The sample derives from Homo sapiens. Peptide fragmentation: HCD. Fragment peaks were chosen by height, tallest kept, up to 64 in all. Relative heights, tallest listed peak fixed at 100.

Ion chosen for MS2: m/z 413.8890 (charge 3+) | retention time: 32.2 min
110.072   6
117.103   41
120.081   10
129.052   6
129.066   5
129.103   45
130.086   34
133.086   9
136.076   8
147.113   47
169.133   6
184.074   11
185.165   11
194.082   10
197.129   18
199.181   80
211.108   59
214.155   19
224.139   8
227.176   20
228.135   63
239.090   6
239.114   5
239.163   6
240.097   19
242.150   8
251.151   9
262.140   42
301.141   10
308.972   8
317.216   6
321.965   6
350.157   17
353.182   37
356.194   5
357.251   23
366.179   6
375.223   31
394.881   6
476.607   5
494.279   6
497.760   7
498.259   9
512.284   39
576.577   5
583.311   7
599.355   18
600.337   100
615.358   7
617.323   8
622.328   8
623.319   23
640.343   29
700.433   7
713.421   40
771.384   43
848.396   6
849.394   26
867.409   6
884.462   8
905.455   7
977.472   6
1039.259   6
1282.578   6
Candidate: VQQLMQHLDK
Probability correct: 99%
PTMs: none
Molecular formula: C53H90N16O16S
Monoisotopic mass: 1238.6441 Da
Error: +0.8 ppm
Intensity explained: 42%
Organism: Homo sapiens
Peak assignments:
ion	m/z
y1	147.113
y2	262.140
y3	375.223
y4	512.284
y5	640.343
y6	771.384
y7	884.462
b2	228.135
b3	356.194
y1-H2O	129.103
y1-NH3	130.086
y5-H2O	622.328
y5-NH3	623.319
y8-H2O++	497.760
y8-NH3++	498.259
b2-NH3	211.108
int HLD	366.179
Imm-H	110.072